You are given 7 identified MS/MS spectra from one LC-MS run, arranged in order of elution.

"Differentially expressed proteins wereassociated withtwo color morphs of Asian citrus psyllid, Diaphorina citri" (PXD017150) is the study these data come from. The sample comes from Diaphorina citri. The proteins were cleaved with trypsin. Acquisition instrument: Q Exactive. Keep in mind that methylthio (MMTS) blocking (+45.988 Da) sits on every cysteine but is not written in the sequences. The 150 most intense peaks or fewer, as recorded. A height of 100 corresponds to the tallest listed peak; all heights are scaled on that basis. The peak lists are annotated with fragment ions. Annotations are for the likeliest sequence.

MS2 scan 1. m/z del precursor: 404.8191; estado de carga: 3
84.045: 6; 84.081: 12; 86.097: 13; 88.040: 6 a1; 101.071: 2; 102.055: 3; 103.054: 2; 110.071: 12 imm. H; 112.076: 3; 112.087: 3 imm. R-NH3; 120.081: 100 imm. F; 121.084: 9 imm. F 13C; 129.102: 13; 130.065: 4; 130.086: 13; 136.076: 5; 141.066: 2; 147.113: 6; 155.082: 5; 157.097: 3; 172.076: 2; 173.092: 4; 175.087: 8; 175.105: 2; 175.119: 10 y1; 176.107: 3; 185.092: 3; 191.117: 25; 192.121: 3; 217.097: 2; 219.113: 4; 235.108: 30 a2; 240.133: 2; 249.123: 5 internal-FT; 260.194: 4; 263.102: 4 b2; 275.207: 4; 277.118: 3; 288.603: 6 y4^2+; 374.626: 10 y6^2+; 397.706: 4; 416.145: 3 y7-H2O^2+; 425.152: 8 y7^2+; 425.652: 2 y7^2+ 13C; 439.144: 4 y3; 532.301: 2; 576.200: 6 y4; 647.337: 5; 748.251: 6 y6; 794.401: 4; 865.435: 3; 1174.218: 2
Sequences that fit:
- DFTTGDHCDR	near certain, 99%
Theoretical neutral mass: 1211.4336 Da; Precursor error: +1.6 ppm; Matched intensity: 56%; Organism: Diaphorina citri

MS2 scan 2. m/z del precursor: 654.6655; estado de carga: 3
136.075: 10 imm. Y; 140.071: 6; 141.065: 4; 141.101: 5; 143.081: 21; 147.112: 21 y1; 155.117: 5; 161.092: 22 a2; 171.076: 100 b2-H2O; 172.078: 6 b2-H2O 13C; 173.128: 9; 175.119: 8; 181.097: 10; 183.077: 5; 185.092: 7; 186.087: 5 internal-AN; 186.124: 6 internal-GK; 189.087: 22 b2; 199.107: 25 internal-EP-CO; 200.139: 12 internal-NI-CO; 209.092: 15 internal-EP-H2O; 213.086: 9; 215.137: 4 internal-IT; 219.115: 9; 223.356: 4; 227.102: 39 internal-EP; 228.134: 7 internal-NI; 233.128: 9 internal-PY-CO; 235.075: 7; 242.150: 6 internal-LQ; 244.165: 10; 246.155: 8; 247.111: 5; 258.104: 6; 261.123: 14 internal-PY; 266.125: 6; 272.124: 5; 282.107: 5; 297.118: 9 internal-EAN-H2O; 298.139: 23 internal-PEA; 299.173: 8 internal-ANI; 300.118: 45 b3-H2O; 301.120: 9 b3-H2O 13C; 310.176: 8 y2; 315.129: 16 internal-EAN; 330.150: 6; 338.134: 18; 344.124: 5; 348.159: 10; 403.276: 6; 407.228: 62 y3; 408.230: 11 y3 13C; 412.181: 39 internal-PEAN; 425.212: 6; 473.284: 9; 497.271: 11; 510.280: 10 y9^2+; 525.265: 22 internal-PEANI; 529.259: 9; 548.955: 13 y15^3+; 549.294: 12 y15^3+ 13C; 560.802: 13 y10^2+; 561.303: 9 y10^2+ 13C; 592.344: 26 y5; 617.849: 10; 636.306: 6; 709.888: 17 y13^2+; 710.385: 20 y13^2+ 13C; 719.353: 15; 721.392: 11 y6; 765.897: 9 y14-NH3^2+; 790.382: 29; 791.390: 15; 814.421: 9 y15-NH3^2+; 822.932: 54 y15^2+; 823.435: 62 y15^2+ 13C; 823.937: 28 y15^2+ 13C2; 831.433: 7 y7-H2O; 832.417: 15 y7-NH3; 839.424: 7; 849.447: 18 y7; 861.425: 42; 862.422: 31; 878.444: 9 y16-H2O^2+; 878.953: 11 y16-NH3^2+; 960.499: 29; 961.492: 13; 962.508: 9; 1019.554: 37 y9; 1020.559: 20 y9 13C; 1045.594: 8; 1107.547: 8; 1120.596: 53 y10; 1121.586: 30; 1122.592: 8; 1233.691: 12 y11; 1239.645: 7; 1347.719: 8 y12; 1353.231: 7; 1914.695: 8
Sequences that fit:
- STEPEANITGLQEGKPYK	near certain, 99%
Theoretical neutral mass: 1960.9742 Da; Precursor error: +0.2 ppm; Matched intensity: 67%; Organism: Diaphorina citri

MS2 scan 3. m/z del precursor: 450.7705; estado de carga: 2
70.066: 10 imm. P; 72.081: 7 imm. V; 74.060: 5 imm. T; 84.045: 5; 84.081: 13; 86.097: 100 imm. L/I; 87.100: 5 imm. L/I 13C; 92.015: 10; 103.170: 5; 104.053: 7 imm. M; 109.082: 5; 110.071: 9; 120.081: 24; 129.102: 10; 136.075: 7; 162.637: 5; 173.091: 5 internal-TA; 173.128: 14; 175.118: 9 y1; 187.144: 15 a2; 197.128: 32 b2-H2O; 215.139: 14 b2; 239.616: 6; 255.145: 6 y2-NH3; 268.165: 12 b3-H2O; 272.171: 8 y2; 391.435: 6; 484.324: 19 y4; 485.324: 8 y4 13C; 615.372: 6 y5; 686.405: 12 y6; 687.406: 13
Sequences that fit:
- LTAMIVPR	near certain, 99%
Theoretical neutral mass: 899.5263 Da; Precursor error: +0.2 ppm; Matched intensity: 68%

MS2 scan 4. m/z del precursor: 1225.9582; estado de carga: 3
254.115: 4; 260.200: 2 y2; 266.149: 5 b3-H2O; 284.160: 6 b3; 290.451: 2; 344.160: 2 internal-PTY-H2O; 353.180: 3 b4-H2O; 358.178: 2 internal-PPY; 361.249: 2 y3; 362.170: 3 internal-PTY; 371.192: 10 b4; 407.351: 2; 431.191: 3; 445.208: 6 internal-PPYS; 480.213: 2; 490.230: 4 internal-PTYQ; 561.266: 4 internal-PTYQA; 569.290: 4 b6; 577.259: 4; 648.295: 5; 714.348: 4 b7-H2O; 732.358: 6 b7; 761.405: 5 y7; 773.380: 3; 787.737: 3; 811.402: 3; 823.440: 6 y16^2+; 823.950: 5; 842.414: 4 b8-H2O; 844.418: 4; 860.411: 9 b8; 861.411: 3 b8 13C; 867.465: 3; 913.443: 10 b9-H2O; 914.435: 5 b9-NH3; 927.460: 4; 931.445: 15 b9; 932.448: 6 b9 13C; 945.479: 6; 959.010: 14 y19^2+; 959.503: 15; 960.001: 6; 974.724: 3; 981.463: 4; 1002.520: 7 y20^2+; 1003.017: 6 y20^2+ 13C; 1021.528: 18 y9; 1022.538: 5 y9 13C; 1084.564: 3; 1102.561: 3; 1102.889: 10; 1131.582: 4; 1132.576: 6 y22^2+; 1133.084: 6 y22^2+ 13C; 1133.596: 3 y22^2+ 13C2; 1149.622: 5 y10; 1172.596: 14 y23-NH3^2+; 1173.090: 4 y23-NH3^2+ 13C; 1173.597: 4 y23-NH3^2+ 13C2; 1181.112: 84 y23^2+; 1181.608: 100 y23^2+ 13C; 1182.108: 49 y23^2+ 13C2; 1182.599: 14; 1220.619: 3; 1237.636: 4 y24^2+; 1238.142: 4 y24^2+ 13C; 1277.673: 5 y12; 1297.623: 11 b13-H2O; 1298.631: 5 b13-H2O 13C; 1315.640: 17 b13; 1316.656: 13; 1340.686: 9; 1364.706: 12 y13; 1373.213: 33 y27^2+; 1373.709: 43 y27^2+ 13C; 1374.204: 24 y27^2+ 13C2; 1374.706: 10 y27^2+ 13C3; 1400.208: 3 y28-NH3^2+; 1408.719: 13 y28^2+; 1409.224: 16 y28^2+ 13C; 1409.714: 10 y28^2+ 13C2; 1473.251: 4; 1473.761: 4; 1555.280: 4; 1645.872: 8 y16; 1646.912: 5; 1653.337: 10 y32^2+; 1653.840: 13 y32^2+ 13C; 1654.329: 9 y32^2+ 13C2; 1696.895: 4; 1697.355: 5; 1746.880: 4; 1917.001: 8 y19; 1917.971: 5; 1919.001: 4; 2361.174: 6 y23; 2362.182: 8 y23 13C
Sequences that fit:
- SPVSPTYQAPSSLPPYSPSSPALSGAKPYGTQNTIK	near certain, 99%
Theoretical neutral mass: 3674.8468 Da; Precursor error: +1.6 ppm; Matched intensity: 80%; Organism: Diaphorina citri

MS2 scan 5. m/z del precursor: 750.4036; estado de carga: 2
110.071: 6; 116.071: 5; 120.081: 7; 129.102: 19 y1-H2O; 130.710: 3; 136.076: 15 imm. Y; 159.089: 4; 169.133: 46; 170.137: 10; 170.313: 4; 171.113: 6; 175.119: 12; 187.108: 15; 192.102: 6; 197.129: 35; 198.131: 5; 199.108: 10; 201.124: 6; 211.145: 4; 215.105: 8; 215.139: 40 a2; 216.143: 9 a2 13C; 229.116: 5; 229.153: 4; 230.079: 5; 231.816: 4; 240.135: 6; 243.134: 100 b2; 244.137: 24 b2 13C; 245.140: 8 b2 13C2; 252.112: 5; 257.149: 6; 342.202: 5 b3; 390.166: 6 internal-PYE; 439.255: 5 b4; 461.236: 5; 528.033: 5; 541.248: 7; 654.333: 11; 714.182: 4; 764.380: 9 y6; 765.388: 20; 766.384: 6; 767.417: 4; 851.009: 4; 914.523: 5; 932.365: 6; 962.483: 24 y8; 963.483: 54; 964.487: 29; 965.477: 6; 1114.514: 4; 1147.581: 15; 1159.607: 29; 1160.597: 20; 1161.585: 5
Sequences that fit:
- IEVPVPTPYEVEK	very likely, 90%
Theoretical neutral mass: 1498.7919 Da; Precursor error: +0.5 ppm; Matched intensity: 36%; Organism: Diaphorina citri

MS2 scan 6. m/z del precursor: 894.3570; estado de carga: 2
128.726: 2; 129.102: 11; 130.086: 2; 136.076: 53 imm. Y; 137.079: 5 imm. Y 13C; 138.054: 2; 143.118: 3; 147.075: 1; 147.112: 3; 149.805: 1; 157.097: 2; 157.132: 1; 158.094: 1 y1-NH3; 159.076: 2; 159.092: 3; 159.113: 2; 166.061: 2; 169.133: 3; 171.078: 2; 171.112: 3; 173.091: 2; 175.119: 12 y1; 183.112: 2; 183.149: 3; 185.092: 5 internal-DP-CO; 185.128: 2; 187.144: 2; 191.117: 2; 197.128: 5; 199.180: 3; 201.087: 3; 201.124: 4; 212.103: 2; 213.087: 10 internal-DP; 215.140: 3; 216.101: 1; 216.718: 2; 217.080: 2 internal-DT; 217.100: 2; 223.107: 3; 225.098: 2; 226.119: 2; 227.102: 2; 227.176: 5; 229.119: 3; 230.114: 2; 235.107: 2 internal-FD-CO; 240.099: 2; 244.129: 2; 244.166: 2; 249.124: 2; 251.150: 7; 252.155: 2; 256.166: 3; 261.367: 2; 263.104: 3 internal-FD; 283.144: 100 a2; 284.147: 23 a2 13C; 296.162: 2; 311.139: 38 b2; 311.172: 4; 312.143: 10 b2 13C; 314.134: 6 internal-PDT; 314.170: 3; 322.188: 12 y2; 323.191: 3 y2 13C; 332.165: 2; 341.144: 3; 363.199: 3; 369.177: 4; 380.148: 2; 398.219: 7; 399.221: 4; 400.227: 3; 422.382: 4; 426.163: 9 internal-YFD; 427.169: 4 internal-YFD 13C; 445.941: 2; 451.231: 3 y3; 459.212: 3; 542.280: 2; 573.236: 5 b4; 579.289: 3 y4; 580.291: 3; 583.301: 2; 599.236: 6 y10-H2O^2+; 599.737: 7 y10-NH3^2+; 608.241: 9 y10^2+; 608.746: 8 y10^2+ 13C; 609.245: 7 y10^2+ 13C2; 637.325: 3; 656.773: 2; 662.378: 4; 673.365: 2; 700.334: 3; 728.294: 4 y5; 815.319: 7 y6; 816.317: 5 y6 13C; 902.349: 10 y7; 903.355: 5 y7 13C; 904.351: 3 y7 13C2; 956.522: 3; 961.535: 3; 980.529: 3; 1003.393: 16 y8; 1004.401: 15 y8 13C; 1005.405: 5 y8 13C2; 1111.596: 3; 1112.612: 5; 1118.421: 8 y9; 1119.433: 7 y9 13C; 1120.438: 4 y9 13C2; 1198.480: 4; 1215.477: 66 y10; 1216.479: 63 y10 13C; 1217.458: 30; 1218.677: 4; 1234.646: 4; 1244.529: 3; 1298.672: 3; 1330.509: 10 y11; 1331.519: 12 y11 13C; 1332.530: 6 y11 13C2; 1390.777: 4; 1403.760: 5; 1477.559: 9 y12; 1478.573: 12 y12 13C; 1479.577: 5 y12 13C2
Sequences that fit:
- FYFDPDTSSCQEFR	near certain, 99%
Theoretical neutral mass: 1786.6967 Da; Precursor error: +1.5 ppm; Matched intensity: 70%; Organism: Diaphorina citri

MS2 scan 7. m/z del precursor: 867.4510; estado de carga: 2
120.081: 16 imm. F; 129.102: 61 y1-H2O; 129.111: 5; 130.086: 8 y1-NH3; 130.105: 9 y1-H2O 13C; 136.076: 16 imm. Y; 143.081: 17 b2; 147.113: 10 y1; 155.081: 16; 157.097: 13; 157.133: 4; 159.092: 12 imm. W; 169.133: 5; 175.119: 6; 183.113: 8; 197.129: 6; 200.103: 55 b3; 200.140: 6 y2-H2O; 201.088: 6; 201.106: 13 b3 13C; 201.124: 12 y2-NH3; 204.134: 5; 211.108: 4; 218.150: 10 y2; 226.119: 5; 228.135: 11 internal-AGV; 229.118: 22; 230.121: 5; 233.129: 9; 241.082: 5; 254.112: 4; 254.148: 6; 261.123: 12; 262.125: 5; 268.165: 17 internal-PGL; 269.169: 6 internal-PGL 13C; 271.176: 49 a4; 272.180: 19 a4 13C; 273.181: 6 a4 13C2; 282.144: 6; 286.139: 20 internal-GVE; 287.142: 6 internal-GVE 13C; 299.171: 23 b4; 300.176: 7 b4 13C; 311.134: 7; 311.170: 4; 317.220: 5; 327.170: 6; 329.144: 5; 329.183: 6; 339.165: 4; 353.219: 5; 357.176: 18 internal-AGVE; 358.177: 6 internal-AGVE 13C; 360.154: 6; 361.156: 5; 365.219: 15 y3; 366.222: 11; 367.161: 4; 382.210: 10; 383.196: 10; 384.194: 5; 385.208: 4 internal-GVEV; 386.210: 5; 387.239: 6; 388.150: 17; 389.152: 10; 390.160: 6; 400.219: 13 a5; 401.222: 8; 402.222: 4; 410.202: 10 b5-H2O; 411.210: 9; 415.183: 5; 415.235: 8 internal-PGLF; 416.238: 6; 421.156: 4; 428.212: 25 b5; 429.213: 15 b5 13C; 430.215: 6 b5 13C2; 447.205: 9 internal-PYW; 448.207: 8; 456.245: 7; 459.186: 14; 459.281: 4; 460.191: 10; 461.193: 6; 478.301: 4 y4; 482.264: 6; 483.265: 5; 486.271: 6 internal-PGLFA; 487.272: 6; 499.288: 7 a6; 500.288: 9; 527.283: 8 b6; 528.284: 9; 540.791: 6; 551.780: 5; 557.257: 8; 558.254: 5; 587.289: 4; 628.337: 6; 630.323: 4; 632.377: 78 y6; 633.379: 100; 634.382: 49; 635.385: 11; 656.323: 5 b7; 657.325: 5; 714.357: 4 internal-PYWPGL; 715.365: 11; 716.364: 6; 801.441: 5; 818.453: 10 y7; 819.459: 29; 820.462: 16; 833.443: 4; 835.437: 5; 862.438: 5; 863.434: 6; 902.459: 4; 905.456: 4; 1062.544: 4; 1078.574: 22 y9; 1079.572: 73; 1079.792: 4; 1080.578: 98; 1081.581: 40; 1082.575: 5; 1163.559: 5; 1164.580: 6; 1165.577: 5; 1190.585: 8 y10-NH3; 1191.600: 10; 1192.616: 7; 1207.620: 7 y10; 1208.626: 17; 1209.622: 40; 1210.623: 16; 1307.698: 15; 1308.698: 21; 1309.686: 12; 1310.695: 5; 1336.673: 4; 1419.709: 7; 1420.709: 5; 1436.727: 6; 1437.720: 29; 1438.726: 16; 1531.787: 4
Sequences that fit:
- AAGVEVEPYWPGLFAK	near certain, 99%
Theoretical neutral mass: 1732.8825 Da; Precursor error: +2.9 ppm; Matched intensity: 37%; Organism: Diaphorina citri